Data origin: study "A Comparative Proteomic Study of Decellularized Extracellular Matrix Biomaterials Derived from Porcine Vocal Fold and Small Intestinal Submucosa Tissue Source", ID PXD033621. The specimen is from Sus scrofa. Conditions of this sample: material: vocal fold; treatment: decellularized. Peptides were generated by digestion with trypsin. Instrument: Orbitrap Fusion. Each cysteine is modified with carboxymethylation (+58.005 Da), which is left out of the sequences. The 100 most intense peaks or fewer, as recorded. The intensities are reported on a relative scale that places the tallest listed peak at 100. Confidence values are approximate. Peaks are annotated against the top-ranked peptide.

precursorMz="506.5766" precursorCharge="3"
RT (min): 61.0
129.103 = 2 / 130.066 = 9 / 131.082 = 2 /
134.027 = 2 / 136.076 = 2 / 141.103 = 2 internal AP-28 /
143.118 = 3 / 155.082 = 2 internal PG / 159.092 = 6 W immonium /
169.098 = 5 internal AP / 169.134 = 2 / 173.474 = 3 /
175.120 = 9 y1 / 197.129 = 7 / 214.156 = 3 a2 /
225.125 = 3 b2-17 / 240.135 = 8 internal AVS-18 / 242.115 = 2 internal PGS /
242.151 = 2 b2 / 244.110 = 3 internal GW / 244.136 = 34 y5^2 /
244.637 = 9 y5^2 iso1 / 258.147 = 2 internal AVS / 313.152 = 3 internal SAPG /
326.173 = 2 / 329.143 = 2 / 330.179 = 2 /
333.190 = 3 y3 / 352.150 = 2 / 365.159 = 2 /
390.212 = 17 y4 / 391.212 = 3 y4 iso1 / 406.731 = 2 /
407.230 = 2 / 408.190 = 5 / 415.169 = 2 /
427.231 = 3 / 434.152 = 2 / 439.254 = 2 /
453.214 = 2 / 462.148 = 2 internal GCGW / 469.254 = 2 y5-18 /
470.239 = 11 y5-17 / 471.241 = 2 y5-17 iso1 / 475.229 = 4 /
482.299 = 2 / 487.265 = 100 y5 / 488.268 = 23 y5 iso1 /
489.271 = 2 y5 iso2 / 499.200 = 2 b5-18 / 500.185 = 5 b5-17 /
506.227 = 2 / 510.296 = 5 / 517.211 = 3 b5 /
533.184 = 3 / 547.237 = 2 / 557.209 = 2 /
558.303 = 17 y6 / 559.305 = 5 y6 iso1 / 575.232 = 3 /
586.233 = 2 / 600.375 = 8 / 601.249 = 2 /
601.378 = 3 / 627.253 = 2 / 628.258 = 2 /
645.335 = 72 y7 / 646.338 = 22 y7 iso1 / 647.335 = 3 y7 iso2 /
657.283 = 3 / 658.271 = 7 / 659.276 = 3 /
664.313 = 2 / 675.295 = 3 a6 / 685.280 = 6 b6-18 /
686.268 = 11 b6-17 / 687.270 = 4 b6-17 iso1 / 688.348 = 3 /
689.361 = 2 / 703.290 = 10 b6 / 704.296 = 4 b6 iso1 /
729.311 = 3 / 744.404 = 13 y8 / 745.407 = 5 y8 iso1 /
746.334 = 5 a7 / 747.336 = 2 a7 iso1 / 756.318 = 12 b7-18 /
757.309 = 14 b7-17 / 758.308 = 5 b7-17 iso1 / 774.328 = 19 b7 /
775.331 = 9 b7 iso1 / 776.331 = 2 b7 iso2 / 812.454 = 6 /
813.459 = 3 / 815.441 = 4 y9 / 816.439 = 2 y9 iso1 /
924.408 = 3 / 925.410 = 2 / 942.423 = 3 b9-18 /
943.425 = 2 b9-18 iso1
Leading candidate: QLGCGWAVSAPGSAR
Match probability: 0.99
Runners-up: none
Theoretical neutral mass: 1516.7093 Da; Explained intensity: 79%; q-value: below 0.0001; Neutral mass: 1516.708 Da